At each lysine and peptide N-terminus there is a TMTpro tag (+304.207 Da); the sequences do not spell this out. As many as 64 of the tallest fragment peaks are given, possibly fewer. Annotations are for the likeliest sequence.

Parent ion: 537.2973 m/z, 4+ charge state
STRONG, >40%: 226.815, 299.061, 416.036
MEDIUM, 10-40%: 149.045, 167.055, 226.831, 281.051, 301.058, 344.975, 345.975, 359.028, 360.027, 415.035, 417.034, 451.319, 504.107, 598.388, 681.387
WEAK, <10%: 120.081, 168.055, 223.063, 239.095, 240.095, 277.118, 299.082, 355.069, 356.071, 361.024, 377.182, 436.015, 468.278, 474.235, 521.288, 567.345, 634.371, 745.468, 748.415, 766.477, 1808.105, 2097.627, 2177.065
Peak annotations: {"y1 +K": 451.32, "y2 +F": 598.39, "y4 +PA": 766.48, "b2 +ES": 521.29, "b3 +L": 634.37, "b4 +N": 748.42, "immonium F": 120.08}
Leading candidate: ESLNLFEENPAFK
Estimated confidence: 90%
Explained intensity: 10%
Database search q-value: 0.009
Protein: dTDP-glucose 4,6-dehydratase (rmlB, Q6MLY4)
Observed mass: 2145.160 Da
Order not shown by the fragments: E1-S2, L5-N9, P10-A11

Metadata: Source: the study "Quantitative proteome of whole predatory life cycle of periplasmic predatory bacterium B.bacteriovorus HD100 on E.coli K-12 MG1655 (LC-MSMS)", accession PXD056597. organism=Bdellovibrio bacteriovorus HD100. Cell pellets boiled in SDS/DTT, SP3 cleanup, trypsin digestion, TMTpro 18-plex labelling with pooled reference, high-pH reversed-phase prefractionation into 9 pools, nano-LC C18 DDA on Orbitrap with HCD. Sample details: strain: HD100 and K-12 MG1655; material: cell pellet; genotype: wild type; medium: Ca/HEPES buffer. Peptides were generated by digestion with trypsin. Acquisition was done on Orbitrap Fusion Lumos.